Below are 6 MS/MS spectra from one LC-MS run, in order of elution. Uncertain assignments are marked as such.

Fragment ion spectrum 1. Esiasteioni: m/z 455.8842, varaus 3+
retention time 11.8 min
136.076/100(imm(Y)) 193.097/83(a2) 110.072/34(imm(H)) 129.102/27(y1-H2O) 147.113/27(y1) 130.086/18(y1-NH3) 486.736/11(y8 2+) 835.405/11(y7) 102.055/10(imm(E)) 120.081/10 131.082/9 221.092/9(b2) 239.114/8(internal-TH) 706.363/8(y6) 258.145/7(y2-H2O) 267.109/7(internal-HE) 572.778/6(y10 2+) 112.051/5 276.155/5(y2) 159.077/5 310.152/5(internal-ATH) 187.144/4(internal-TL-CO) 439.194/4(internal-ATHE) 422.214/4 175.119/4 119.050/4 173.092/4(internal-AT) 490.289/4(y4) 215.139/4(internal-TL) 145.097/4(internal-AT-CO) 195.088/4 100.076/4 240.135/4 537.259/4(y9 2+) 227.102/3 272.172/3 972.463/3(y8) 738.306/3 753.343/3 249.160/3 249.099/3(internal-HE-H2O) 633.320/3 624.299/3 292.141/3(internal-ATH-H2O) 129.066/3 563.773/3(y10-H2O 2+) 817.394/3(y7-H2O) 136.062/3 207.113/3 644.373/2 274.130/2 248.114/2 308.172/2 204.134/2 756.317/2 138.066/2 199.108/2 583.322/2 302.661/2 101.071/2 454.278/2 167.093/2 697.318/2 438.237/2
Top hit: GYATHESETLEK via the M+1 peak
Estimated confidence: near certain, 99%
Competing matches: -
Stretches of unproven order: G1-Y2, S7-E8, T9-L10

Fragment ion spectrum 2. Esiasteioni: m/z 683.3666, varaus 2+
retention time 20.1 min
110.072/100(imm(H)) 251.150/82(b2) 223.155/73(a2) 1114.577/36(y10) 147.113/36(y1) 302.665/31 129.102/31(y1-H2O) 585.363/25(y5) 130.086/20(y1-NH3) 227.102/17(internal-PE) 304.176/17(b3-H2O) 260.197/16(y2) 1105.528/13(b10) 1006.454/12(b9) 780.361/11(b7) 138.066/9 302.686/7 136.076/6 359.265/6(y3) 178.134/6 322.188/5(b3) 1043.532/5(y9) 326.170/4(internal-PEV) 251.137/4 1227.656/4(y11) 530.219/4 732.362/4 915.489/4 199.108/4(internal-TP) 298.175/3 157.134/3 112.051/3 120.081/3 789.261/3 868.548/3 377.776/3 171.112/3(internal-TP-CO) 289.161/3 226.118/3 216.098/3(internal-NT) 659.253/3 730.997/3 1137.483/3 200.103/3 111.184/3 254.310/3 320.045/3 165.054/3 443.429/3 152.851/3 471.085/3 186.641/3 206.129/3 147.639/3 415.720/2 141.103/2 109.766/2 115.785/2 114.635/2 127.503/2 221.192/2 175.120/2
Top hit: HLAENNTPEVLK via the M+1 peak
Estimated confidence: near certain, 99%
Competing matches: -
Stretches of unproven order: E4-T7, P8-E9

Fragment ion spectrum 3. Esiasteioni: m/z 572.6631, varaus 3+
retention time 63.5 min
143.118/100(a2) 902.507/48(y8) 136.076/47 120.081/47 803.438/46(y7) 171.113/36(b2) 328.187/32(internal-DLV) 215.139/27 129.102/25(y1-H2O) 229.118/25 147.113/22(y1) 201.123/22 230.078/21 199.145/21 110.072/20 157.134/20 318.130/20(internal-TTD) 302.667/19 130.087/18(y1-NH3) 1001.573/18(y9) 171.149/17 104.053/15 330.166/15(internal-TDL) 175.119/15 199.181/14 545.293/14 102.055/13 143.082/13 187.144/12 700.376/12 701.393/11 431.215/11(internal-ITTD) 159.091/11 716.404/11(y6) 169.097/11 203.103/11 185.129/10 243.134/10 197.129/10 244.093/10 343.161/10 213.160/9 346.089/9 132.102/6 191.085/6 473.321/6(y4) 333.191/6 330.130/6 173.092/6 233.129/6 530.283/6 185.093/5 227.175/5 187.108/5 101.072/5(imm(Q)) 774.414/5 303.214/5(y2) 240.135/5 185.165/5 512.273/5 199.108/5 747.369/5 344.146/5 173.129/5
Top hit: GLITTDLVVSQDAVRK via the M+1 peak
Estimated confidence: near certain, 99%
Competing matches: -
Stretches of unproven order: G1-L2, I3-L7, Q11-D12, A13-V14

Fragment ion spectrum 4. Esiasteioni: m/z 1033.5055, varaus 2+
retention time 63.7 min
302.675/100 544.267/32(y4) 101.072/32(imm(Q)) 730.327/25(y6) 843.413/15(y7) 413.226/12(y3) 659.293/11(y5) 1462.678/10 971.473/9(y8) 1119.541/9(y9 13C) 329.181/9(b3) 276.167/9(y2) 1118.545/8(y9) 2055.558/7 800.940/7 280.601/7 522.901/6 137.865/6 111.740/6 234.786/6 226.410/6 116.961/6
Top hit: LSQFQNTQFQLADMHTR via the M+1 peak
Estimated confidence: very likely, 85%
Competing matches: LSQFQN(+0.98)TQFQLADMHTR (long shot, 10%)
Either deamidation, or the instrument picked a heavier isotope.
Stretches of unproven order: L1-Q3, F4-Q8, T16-R17

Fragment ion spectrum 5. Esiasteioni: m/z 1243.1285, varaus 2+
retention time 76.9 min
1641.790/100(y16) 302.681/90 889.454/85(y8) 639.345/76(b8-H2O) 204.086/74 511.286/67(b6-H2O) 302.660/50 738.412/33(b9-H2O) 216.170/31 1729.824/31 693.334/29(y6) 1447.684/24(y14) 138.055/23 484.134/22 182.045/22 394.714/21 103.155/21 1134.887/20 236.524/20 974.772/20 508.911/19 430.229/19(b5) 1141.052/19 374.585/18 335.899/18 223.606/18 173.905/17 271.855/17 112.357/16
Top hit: GSLTAVGAVSPPGGDLSEPVSQATMR via the M+1 peak
Estimated confidence: toss-up, 60%
Competing matches: -

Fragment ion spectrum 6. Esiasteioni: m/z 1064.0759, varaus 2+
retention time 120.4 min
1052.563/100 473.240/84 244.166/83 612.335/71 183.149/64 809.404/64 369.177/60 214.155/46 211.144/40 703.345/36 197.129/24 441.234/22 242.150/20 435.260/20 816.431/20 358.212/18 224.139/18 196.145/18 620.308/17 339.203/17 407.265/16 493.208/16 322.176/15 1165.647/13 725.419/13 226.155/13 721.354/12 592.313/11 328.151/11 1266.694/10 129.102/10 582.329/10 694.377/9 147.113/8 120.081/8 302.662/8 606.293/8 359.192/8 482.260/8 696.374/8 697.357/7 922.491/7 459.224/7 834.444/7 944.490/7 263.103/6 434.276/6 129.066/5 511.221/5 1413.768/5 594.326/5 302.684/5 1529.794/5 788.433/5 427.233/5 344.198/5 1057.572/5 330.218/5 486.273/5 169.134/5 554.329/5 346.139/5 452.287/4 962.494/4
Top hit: unassigned

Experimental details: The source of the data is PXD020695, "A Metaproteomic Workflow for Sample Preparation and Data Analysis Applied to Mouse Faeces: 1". The sample: organism: mouse gut metagenome; material: faeces. Digestion of the proteins employed trypsin. Run on Q Exactive HF, fragmented with HCD.